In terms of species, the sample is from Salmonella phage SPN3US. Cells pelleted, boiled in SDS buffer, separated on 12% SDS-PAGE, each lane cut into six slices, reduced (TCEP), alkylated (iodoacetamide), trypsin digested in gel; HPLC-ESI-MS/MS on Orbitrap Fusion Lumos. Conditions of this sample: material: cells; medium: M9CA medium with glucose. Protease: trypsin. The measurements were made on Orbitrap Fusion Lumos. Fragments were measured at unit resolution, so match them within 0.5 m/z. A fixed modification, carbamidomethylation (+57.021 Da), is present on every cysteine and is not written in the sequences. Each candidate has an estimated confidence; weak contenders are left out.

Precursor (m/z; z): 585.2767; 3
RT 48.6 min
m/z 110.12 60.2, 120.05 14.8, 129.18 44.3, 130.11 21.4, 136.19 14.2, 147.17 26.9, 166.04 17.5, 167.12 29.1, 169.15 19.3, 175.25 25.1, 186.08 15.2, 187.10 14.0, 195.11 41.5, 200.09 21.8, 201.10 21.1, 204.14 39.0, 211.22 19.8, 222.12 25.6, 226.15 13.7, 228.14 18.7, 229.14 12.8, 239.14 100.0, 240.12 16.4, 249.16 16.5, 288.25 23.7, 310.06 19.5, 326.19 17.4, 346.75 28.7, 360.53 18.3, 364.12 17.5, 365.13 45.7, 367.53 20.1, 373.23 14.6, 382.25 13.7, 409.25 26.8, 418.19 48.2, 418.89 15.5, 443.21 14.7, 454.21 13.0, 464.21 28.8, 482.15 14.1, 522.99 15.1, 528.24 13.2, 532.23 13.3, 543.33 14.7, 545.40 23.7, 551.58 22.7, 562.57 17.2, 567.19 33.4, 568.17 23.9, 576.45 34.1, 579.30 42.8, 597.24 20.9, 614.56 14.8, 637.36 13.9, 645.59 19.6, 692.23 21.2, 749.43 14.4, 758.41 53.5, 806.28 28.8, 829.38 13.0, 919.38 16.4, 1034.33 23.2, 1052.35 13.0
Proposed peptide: none found